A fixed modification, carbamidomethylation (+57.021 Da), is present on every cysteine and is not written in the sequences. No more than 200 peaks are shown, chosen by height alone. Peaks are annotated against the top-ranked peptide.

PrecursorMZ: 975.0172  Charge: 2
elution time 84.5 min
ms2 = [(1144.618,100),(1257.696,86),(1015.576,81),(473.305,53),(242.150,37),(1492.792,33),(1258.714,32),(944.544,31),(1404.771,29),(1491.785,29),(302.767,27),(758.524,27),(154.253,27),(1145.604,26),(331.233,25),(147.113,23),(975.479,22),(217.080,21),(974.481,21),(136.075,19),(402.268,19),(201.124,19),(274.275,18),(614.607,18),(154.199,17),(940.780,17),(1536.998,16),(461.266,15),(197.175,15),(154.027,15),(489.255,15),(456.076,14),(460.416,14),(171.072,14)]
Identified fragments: 147.113 (y1) | 217.080 (b2) | 242.150 (int(IQ)) | 331.233 (y3) | 402.268 (y4) | 473.305 (y5) | 944.544 (y9) | 1015.576 (y10) | 1144.618 (y11) | 1257.696 (y12) | 1404.771 (y13) | 1491.785 (y14) | 1492.792 (y14 13C)
Ranked matches:
* TDIQSFLEAEQTLAAALK (confidence 99%)
PTMs: none
Molecular formula: C86H141N21O30
Monoisotopic mass: 1948.0153 Da
Mass error: +2.3 ppm
Bond coverage: 11 of 17
Neutral mass: 1948.020 Da

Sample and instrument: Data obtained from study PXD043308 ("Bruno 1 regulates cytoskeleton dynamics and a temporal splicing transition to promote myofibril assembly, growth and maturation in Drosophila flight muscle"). The sample was taken from Drosophila melanogaster. The proteins were cleaved with trypsin. Spectra were recorded on Q Exactive HF using HCD fragmentation.